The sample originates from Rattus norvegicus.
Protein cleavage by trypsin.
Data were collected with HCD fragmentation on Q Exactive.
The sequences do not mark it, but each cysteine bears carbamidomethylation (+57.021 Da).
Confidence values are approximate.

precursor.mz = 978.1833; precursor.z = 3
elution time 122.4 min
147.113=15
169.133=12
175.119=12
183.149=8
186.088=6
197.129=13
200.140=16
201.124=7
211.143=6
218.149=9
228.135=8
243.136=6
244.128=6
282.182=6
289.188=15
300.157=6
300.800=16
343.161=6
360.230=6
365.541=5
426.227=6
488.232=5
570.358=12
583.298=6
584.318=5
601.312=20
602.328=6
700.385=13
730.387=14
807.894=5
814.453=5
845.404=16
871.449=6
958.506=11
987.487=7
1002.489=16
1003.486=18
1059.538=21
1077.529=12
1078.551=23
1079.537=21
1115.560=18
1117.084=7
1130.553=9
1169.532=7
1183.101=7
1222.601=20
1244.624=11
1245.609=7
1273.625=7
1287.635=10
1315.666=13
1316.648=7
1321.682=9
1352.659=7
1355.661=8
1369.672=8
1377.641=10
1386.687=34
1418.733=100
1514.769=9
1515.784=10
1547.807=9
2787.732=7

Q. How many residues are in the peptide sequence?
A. 27 residues.

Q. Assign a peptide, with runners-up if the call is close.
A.
1. KTEEIVNGMIEAAKPVYTLDCPLAAAK [90%]

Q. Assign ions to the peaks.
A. y1 +K = 147.11; y2 +A = 218.15; y3 +A = 289.19; y4 +A = 360.23; y6 +PL = 570.36; y7 +C = 730.39; y8 +D = 845.40; y9 +L = 958.51; y10 +T = 1059.54; y11 +Y = 1222.60; y12 +V = 1321.68; y13 +P = 1418.73; y21^2 = 1117.08; b4 = 488.23; b5 +I = 601.31; b6 +V = 700.39; b8 +NG = 871.45; b9 +M = 1002.49; b10 +I = 1115.56; b11 +E = 1244.62; b12 +A = 1315.67; b13 +A = 1386.69; b14 +K = 1514.77; y2-H2O = 200.14; y2-NH3 = 201.12; b5-H2O = 583.30; b13-NH3 = 1369.67; internal-PV-CO = 169.13; internal-PL-CO = 183.15; internal-PV = 197.13; internal-PL = 211.14; internal-PLA = 282.18; b9 M+1 = 1003.49; b14 M+1 = 1515.78

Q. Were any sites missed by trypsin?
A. No cut occurred after K1, so the count is 1.

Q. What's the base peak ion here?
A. It is y13 at m/z 1418.733: the last 13 residues (PVYTLDCPLAAAK), charge 1+.